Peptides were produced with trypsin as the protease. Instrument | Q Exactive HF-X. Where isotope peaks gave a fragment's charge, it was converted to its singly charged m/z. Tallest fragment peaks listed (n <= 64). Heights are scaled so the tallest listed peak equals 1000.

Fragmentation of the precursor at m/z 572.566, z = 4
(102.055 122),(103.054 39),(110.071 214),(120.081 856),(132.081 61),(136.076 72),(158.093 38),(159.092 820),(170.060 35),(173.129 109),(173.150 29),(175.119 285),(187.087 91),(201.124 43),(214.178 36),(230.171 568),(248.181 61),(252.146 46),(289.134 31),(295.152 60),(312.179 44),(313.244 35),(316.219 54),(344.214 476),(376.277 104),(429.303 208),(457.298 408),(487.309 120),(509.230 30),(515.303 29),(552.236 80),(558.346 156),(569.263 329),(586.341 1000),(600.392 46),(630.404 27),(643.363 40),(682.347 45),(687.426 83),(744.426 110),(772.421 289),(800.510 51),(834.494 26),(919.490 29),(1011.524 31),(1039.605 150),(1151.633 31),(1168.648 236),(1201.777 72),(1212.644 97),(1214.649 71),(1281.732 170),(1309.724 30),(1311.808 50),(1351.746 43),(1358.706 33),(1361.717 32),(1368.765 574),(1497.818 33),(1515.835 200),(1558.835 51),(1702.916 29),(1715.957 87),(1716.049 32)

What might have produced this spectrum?
[TMT6plex]-NIEWFSIEK[TMT6plex]LPC[Carbamidomethyl]HR (confidence 99%)

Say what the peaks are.
- 102.055: immonium E
- 110.071: immonium H
- 120.081: immonium F
- 158.093: y1-NH3
- 159.092: immonium W
- 173.129: int SI-CO
- 175.119: y1
- 201.124: int SI
- 230.171: intact tag
- 295.152: y2-NH3
- 312.179: y2
- 316.219: a1
- 344.214: b1
- 429.303: a2
- 457.298: b2
- 487.309: int EK[TMT6plex]
- 552.236: y4-NH3
- 558.346: a3
- 569.263: y4
- 586.341: b3
- 600.392: int IEK[TMT6plex]
- 682.347: y5
- 687.426: int SIEK[TMT6plex]
- 744.426: a4
- 772.421: b4
- 919.490: b5
- 1039.605: y6
- 1168.648: y7
- 1281.732: y8
- 1351.746: y9-NH3
- 1368.765: y9
- 1497.818: y10-H2O
- 1515.835: y10

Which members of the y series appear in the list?
y1, y2, y4, y5, y6, y7, y8, y9 and y10.

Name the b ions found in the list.
b1, b2, b3, b4 and b5.

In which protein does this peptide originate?
m7GpppN-mRNA hydrolase (DCP2, Q8IU60), residues 196 to 209.

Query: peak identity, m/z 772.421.
The ion b4 accounts for m/z 772.421: the first 4 residues (NIEW), charge 1+.